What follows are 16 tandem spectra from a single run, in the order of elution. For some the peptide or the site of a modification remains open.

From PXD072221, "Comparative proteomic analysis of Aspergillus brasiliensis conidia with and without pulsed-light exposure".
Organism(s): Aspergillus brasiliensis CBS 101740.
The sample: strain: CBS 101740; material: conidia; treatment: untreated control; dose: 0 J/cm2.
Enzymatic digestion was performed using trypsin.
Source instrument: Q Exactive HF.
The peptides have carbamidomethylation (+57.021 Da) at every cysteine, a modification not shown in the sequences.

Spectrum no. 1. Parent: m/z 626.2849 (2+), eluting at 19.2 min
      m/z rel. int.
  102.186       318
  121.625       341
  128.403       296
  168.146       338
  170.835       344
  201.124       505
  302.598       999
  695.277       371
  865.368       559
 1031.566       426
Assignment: VTADGICTSDGR - 90%
Precursor error: -0.7 ppm
Measured neutral mass: 1250.555 Da
Order taken from the database: V1-T2, A3-D4, G5-I6, C7-R12
Annotation:
y6	695.277
y8	865.368
b2	201.124

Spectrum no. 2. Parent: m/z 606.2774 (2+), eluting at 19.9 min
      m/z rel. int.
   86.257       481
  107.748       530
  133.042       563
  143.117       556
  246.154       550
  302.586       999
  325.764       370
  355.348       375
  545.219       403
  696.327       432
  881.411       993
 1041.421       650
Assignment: AVCGQTSFDAR - 90%
Precursor error: +0.1 ppm
Measured neutral mass: 1210.540 Da
Order taken from the database: A1-C3, G4-Q5, T6-D9, A10-R11
Annotation:
y2	246.154
y6	696.327
y8	881.411
a2	143.117
C(cam) immonium	133.042

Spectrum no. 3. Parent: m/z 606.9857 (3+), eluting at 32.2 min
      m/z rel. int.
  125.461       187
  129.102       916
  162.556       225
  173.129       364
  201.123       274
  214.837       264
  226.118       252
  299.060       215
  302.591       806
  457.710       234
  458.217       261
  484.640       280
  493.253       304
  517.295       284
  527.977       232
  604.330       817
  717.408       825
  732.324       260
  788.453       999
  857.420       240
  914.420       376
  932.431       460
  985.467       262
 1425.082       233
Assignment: VTKGDDSGATVALSVEAAK - 90%
Precursor error: -1.0 ppm
Measured neutral mass: 1817.935 Da
Order taken from the database: V1-T2, K3-T10, V15-K19
Annotation:
y5	517.295
y6	604.330
y7	717.408
y8	788.453
b2	201.123
b10	932.431
y1-H2O	129.102
b10-H2O	914.420
b10-H2O^2	457.710
a2	173.129

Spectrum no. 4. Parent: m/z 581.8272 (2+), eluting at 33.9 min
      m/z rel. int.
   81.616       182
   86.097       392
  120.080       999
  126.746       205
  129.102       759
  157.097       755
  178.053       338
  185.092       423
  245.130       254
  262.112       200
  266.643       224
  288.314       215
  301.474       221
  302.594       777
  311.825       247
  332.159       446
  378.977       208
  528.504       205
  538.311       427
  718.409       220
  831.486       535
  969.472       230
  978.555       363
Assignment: SPFLDSLKQK - 90%
Precursor error: +0.4 ppm
Measured neutral mass: 1161.640 Da
Order taken from the database: D5-K10
Annotation:
y6	718.409
y7	831.486
y8	978.555
y9^2	538.311
b2	185.092
b3	332.159
y1-H2O	129.102
a2	157.097
internal PF	245.130
L/I immonium	86.097
F immonium	120.080

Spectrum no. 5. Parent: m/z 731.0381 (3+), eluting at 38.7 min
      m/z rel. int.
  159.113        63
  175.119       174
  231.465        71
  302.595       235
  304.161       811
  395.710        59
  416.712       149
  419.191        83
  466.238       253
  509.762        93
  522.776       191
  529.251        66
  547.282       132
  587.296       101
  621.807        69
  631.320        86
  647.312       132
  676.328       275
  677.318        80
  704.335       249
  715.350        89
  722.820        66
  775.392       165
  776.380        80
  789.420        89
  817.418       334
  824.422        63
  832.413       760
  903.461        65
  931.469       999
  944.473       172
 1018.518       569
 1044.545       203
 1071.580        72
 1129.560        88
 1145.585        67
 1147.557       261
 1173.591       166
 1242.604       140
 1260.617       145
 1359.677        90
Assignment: RPYTEGLNLESVGVEKDER - 99%
Precursor error: +0.4 ppm
Measured neutral mass: 2190.092 Da
Order taken from the database: R1-E5
Annotation:
y1	175.119
y2	304.161
y3	419.191
y4	547.282
y5	676.328
y6	775.392
y7	832.413
y7^2	416.712
y9	1018.518
y9^2	509.762
y10	1147.557
b5	647.312
b6	704.335
b7	817.418
b8	931.469
b8^2	466.238
b9	1044.545
b9^2	522.776
b10	1173.591
b10^2	587.296
b11	1260.617
b12	1359.677
b17^2	944.473
b11-H2O	1242.604
b11-H2O^2	621.807
a7	789.420
a8	903.461

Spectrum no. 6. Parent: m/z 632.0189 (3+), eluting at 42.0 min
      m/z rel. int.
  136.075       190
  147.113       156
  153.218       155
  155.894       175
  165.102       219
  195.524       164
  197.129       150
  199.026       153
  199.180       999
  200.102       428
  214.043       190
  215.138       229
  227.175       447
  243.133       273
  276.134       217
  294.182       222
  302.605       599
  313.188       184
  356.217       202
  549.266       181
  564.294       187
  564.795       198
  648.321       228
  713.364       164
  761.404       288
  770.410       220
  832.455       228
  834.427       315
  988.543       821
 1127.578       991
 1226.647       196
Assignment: LLEIAQVPKEHVNEFK - 90%
Precursor error: -0.6 ppm
Measured neutral mass: 1893.035 Da
Order taken from the database: I4-Q6, P8-E14
Annotation:
y1	147.113
y2	294.182
y9	1127.578
y9^2	564.294
y10	1226.647
b2	227.175
b3	356.217
y13-NH3^2	761.404
a2	199.180
internal VP	197.129
internal AQ	200.102
internal LE-CO	215.138
internal LE	243.133
internal IAQ	313.188
y9^2 M+1	564.795

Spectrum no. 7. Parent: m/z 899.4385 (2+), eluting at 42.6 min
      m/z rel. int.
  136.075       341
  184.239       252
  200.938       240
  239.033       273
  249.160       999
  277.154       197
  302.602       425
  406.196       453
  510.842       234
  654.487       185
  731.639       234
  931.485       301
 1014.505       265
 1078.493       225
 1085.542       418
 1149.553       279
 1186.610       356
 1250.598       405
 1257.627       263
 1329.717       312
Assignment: YIEAATAM(ox)GQITEVER - 90%
Precursor error: +0.5 ppm
Measured neutral mass: 1796.862 Da
Order taken from the database: Y1-I2, A7-M8, G9-R16
Annotation:
y8	931.485
y10	1149.553
y11	1250.598
b2	277.154
b3	406.196
y11-CH4SO	1186.610
a2	249.160
Y immonium	136.075

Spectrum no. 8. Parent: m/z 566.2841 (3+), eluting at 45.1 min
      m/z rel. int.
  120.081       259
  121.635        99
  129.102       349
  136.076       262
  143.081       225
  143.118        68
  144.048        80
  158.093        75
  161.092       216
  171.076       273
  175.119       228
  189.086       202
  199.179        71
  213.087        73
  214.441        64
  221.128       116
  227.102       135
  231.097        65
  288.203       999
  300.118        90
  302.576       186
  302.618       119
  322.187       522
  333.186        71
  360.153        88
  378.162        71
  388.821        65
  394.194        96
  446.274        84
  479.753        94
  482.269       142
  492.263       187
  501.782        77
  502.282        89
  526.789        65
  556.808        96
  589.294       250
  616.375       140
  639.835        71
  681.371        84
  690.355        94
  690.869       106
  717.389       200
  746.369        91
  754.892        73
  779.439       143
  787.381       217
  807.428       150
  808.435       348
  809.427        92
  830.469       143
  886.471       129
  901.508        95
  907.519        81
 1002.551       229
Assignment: STETFETALKEGDLR - 99%
Precursor error: -0.6 ppm
Measured neutral mass: 1695.830 Da
Order taken from the database: S1-T2, F5-E6, E11-D13
Annotation:
y1	175.119
y2	288.203
y5	589.294
y6	717.389
y7	830.469
y8	901.508
y9	1002.551
y9^2	501.782
y11^2	639.835
y12^2	690.355
y13^2	754.892
b2	189.086
y1-NH3	158.093
y13-NH3^2	746.369
b2-H2O	171.076
b3-H2O	300.118
a2	161.092
internal TE-H2O	213.087
internal TE	231.097
F immonium	120.081
y9^2 M+1	502.282

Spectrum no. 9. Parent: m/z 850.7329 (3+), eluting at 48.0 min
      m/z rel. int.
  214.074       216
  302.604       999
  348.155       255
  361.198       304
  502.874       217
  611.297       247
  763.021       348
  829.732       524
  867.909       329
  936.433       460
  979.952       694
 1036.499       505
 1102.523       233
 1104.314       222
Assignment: SIM(ox)MLSHQLSTQCIREEEWR - 85%; alternatively SIMM(ox)LSHQLSTQCIREEEWR - 5%
Localization is not certain.
Precursor error: -2.2 ppm
Measured neutral mass: 2549.177 Da
Order taken from the database: S1-M3, Q8-E18, W19-R20
Annotation, assuming the first:
y2	361.198
y13^2	867.909
y14^2	936.433
y15^2	979.952
y16^2	1036.499
b3	348.155

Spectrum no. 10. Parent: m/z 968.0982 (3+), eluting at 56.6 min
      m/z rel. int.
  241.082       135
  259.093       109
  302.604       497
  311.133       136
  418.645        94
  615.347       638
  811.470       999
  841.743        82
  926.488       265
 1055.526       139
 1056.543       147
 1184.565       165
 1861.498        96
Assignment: EAQGEDVKMEDEEVEEEDPVPELTR - 60%
Measured neutral mass: 2901.273 Da
Annotation:
y5	615.347
y7	811.470
y8	926.488
y9	1055.526
y10	1184.565
b3-H2O	311.133
internal EE-H2O	241.082
internal EE	259.093

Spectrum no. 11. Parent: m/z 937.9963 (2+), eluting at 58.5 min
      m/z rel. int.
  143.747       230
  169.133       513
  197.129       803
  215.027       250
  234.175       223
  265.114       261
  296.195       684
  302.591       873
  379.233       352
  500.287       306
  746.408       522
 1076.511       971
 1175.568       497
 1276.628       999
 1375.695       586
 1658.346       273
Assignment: VGFPVVTVSENPSNSTIK - 90%
Precursor error: -0.3 ppm
Measured neutral mass: 1873.978 Da
Order taken from the database: V1-V5, S9-N11, P12-K18
Annotation:
y7	746.408
y10	1076.511
y11	1175.568
y12	1276.628
y13	1375.695
b5	500.287
internal PV-CO	169.133
internal PV	197.129
internal PVV	296.195

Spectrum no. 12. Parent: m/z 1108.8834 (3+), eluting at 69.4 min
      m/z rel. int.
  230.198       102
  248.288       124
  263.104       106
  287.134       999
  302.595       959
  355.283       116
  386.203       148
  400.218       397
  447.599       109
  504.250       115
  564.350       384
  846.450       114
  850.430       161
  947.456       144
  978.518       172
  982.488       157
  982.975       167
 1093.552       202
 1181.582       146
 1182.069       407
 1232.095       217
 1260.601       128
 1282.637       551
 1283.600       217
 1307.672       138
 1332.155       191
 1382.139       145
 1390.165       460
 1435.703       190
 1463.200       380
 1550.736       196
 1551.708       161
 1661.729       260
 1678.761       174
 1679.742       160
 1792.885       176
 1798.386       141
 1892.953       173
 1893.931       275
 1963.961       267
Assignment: SAQIFDVTTGQNVATLQDENVDKNGDLYIR - 90%
Precursor error: +0.4 ppm
Measured neutral mass: 3323.628 Da
Order taken from the database: S1-Q3, F5-D6, G10-V13, T15-L16, E19-V21, N24-D26, L27-R30
Annotation:
y4	564.350
y7	850.430
y8	978.518
y9	1093.552
y12	1435.703
y13	1550.736
y14	1678.761
y16	1892.953
y17	1963.961
y17^2	982.488
y21^2	1181.582
y22^2	1232.095
y23^2	1282.637
y24^2	1332.155
y26^2	1463.200
b3	287.134
b4	400.218
internal FD	263.104
internal NVAT	386.203

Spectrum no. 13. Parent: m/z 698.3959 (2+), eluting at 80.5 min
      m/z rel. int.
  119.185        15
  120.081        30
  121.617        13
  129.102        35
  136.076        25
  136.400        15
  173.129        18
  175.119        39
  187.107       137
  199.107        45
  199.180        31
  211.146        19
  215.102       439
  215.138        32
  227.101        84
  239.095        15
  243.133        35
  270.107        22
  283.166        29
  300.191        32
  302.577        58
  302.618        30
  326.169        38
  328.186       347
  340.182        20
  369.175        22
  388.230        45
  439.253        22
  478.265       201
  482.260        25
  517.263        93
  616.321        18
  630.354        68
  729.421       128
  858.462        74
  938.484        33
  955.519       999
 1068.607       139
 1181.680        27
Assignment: DVILPEVLENVR - 99%
Precursor error: +0.2 ppm
Measured neutral mass: 1394.777 Da
Order taken from the database: D1-V2, N10-V11
Annotation:
y1	175.119
y3	388.230
y4	517.263
y5	630.354
y6	729.421
y7	858.462
y8	955.519
y8^2	478.265
y9	1068.607
y10	1181.680
b2	215.102
b3	328.186
y8-NH3	938.484
a2	187.107
a3	300.191
internal PE-CO	199.107
internal LP	211.146
internal LE-CO	215.138
internal PE	227.101
internal LE	243.133
internal PEV	326.169
internal LPEV	439.253

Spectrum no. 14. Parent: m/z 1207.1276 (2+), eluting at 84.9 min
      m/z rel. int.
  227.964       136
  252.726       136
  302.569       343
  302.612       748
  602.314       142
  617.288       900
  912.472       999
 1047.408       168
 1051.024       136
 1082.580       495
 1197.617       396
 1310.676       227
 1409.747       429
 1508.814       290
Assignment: LEEGLDTFVVIDGLPVVPEESR - 90%
Precursor error: -0.7 ppm
Measured neutral mass: 2412.241 Da
Order taken from the database: L1-F8, G13-L14, P15-V17, P18-R22
Annotation:
y5	617.288
y8	912.472
y10	1082.580
y11	1197.617
y12	1310.676
y13	1409.747
y14	1508.814

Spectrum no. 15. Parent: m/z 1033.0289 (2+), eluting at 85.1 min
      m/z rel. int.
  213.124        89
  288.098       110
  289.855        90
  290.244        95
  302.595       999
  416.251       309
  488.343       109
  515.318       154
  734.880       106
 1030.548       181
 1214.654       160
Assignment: MSSFGDILALSDVVDVPTAK - 60%
Measured neutral mass: 2064.043 Da
Annotation:
y4	416.251
y5	515.318
y10	1030.548
y12	1214.654
b3-H2O	288.098

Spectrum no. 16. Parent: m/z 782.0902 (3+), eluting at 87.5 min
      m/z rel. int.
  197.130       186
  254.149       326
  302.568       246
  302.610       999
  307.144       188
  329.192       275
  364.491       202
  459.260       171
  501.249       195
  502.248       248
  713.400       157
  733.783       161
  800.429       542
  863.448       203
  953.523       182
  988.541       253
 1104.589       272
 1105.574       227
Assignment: VPIPSYLFALASGDISEAAIGPR - 60%
Measured neutral mass: 2343.249 Da
Annotation:
y3	329.192
y7	713.400
y8	800.429
b2	197.130
b9	988.541